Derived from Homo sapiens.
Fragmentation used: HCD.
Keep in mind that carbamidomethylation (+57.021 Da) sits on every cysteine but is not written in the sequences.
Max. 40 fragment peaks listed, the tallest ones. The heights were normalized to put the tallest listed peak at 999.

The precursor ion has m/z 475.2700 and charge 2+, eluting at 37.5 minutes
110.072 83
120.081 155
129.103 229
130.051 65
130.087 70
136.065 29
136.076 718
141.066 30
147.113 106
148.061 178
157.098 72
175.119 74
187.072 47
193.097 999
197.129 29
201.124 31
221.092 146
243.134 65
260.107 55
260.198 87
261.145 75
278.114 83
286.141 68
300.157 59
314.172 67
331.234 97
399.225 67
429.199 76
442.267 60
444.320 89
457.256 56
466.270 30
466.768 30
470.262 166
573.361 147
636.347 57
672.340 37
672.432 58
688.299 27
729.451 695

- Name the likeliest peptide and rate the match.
  GYGVELAIK [99%]

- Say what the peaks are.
  129.103 [y1-H2O], 130.087 [y1-NH3], 136.076 [Y immonium], 147.113 [y1], 157.098 [GV internal], 193.097 [a2], 221.092 [b2], 243.134 [EL internal], 260.107 [b3-H2O], 260.198 [y2], 278.114 [b3], 286.141 [GVE internal], 314.172 [ELA internal], 331.234 [y3], 399.225 [GVEL internal], 444.320 [y4], 466.270 [precursor-H2O^2], 466.768 [precursor-H2O^2 M+1], 573.361 [y5], 672.340 [b7-H2O], 672.432 [y6], 729.451 [y7]

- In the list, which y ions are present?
  y1, y2, y3, y4, y5, y6 and y7.

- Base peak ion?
  Peak at m/z 193.097, assigned a2: the first 2 residues (GY), charge 1+, minus CO.

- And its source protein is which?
  UDP-glucose:glycoprotein glucosyltransferase 1 (UGGT1, Q9NYU2), residues 243 to 251; number of other genes with the same peptide: 1.

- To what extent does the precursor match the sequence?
  The theoretical value, m/z 475.2713, yields a relative error of -2.7 ppm.